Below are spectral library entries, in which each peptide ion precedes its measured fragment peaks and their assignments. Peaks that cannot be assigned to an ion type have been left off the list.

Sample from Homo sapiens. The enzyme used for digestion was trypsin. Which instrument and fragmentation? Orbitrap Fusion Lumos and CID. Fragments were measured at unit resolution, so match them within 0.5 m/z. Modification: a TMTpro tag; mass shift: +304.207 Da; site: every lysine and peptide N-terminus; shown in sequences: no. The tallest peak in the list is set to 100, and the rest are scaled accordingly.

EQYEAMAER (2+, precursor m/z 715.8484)
(434.15; 7.14) b(1)
(506.13; 6.91) y(4)
(577.22; 4.68) y(5)
(697.31; 100.00) a(3)
(706.79; 39.37) precursor-H2O 2+
(708.40; 7.64) b(3)-NH3
(925.50; 4.44) b(5)
Probability: 85%

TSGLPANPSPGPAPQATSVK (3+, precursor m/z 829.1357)
(451.16; 13.38) y(1)
(452.22; 3.75) y(1) 13C
(517.90; 12.96) y(7) 2+
(637.33; 5.94) y(3)
(642.19; 2.48) b(11) 2+
(663.30; 17.35) b(4)
(664.35; 7.57) b(4) 13C
(679.13; 100.00) y(11) 2+
(722.27; 2.51) y(12) 2+
(738.25; 3.98) y(4)
(771.13; 48.80) y(13) 2+
(912.07; 15.03) y(16) 2+
(945.37; 23.46) b(7)
(946.38; 14.15) b(7) 13C
(1009.47; 10.39) b(19)-H2O 2+ or b(19)-NH3 2+
(1034.45; 8.94) y(7)
(1035.44; 5.02) y(7) 13C
(1129.44; 30.13) b(9)
(1130.49; 15.76) b(9) 13C
(1356.66; 7.26) y(11)
(1357.61; 5.53) y(11) 13C
(1451.75; 3.08) b(13)
(1452.70; 2.48) b(13) 13C
Probability: 99%

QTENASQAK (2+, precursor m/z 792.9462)
(433.19; 17.44) b(1) or y(1)-H2O
(451.22; 12.77) y(1)
(522.15; 18.14) y(2)
(650.38; 11.07) y(3)
(663.27; 15.84) b(3)
(737.28; 23.55) y(4)
(777.11; 31.62) b(4)
(778.29; 9.52) b(4) 13C
(783.63; 100.00) precursor-H2O 2+
(808.43; 7.54) y(5)
(848.22; 18.92) b(5)
(922.46; 11.78) y(6)
(935.46; 10.39) b(6)
(1051.42; 6.27) y(7)
(1063.41; 13.34) b(7)
(1134.36; 20.35) b(8)
(1152.46; 27.56) y(8)
Probability: 99%